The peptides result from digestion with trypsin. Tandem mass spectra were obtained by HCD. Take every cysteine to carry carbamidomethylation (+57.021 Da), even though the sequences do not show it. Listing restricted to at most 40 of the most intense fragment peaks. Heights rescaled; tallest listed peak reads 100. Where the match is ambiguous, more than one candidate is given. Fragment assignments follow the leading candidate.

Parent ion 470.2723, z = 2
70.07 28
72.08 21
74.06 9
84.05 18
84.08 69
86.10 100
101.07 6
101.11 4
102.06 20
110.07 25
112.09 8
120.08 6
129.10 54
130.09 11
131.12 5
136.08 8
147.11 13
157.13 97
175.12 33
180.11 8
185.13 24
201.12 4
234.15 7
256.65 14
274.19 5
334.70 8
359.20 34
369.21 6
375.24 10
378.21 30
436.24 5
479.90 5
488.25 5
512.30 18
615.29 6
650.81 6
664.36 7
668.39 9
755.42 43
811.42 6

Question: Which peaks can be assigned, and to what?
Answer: 175.12 -> y1 +R | 274.19 -> y2 +V | 375.24 -> y3 +T | 512.30 -> y4 +H | 256.65 -> y4^2+ | 668.39 -> y6 +GV | 334.70 -> y6^2+ | 755.42 -> y7 +S | 378.21 -> y7^2+ | 185.13 -> b2 +AI | 369.21 -> y7-H2O^2+ | 157.13 -> a2 | 201.12 -> int. IS | 72.08 -> V immonium | 74.06 -> T immonium | 86.10 -> L/I immonium | 110.07 -> H immonium | 112.09 -> R-NH3 immonium

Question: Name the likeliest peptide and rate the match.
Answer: AISGVHTVR
Estimated confidence: confident, 99%

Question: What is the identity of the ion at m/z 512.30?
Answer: The peak at m/z 512.30 comes from y4, that is, the last 4 residues (HTVR), charge 1+.

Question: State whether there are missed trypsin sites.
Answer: No.

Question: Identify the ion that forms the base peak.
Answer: Assignment for m/z 86.10: L/I immonium, i.e. the immonium ion of leucine or isoleucine.

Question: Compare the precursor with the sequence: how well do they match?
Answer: Calc. m/z 470.2722, error +0.3 ppm.